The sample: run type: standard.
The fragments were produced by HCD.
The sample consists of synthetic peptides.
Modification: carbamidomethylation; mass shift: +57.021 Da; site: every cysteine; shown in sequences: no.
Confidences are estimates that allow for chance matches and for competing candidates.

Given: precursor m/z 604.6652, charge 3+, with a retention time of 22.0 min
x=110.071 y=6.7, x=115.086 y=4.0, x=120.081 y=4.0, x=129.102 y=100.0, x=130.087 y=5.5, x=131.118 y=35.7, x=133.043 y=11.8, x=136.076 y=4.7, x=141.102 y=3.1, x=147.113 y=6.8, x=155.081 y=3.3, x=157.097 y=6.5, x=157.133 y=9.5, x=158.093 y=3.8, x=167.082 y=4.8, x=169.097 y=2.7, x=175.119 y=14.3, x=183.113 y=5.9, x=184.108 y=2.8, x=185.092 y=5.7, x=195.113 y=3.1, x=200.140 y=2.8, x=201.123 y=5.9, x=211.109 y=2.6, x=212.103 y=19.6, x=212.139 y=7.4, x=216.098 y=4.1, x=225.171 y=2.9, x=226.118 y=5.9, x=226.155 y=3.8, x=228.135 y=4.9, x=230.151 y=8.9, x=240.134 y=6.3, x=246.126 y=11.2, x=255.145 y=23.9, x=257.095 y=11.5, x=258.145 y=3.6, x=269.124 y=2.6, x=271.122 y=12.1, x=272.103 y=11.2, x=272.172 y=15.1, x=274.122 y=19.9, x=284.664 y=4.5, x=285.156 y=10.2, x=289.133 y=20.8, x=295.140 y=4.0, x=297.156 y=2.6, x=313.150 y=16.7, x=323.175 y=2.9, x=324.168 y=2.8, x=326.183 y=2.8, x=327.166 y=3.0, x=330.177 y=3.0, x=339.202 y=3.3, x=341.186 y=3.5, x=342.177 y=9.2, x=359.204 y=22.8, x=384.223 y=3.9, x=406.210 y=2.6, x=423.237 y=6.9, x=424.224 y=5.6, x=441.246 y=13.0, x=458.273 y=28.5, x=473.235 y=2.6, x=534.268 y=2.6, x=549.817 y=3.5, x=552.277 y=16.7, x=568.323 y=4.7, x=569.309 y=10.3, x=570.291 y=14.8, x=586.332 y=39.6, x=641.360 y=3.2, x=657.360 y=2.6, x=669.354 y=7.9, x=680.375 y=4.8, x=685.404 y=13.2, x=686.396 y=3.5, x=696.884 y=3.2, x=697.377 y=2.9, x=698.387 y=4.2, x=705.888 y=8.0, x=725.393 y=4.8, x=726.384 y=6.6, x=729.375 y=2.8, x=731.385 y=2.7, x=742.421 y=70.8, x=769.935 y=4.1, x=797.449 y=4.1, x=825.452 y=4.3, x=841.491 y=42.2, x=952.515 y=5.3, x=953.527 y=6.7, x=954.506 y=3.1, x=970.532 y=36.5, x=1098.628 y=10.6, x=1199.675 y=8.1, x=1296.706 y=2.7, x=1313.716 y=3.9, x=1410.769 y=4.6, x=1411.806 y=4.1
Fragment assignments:
129.102: internal VG-CO
133.043: immonium C(cam)
157.097: internal VG
158.093: y1-NH3
167.082: internal SP-H2O
175.119: y1
184.108: internal PN-CO
185.092: internal SP
200.140: internal VQ-CO
212.103: internal PN
212.139: internal TK-H2O
216.098: internal NT
226.155: internal KP
228.135: internal VQ
230.151: internal TK
240.134: internal KE-H2O
246.126: a2
255.145: y2-NH3
258.145: internal KE
272.172: y2
274.122: b2
284.664: y5-H2O 2+
285.156: y5-NH3 2+
289.133: internal CK
295.140: internal PNT-H2O
313.150: internal PNT
342.177: y3-NH3
359.204: y3
384.223: internal VGVQ
441.246: y4-NH3
458.273: y4
473.235: internal NTKE
549.817: y10 2+
568.323: y5-H2O
569.309: y5-NH3
570.291: internal PNTKE
586.332: y5
657.360: y12 2+
669.354: b12-NH3 2+
685.404: y6
696.884: y13-H2O 2+
697.377: y13-NH3 2+
705.888: y13 2+
725.393: y7-NH3
742.421: y7
769.935: y14 2+
841.491: y8
952.515: y9-H2O
970.532: y9
1098.628: y10
1199.675: y11
1313.716: y12
1410.769: y13
Possible peptides:
1) LCKPNTKEVGVQVSPR	near certain
Explained intensity: 73%